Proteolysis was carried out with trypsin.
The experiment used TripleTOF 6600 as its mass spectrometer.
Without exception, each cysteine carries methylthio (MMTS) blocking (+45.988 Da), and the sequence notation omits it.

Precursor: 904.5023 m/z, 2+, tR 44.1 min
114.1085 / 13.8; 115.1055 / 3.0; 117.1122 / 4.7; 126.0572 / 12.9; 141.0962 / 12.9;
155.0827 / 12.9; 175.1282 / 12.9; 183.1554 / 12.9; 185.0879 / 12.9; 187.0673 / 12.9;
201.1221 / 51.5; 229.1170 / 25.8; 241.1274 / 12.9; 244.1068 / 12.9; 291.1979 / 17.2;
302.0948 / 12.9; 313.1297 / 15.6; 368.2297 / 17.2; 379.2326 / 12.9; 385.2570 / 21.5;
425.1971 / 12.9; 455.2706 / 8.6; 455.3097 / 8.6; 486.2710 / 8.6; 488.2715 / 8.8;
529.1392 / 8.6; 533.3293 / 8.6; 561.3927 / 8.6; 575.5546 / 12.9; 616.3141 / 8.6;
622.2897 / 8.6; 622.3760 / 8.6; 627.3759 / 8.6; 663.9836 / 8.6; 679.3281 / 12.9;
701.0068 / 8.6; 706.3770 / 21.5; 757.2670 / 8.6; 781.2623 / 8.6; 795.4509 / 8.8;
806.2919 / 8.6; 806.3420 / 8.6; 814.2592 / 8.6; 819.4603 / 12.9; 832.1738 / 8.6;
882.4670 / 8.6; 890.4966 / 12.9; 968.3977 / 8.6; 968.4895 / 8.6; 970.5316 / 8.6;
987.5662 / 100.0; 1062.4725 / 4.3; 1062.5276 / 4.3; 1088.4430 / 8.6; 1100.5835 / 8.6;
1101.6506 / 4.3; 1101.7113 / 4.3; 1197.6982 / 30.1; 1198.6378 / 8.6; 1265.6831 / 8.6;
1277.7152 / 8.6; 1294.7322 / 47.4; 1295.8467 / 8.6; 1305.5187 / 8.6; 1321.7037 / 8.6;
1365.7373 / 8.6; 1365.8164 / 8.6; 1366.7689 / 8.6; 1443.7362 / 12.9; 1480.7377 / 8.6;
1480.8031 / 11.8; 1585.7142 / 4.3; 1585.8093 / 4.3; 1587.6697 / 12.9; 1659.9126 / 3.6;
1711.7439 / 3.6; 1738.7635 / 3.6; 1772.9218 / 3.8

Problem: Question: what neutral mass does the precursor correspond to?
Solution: Applying (m/z − 1.00728) × 2 yields 1806.990 Da.

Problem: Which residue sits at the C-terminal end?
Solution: R = arginine.

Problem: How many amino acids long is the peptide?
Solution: 17 residues in total.

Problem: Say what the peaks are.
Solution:
| m/z | ion |
|---|---|
| 185.0879 | internal SP |
| 187.0673 | internal DA |
| 201.1221 | a2 |
| 229.1170 | b2 |
| 368.2297 | y3-NH3 |
| 379.2326 | internal APPL |
| 385.2570 | y3 |
| 425.1971 | b4-H2O |
| 455.2706 | y4-NH3 |
| 706.3770 | y6 |
| 819.4603 | y7 |
| 890.4966 | y8 |
| 970.5316 | y9-NH3 |
| 987.5662 | y9 |
| 1197.6982 | y11 |
| 1277.7152 | y12-NH3 |
| 1294.7322 | y12 |
| 1365.8164 | y13 |
| 1480.8031 | y14 |

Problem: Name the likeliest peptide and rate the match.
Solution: DIVDAPPLPALSFSPLR, probability 99%

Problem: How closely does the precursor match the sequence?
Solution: We calculate m/z 904.5013, so the error is +1.1 ppm.

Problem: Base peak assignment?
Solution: The m/z 987.5662 peak is y9, meaning the last 9 residues (PALSFSPLR), charge 1+.

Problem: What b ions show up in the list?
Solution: b2.

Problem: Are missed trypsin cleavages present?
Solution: Count: 0.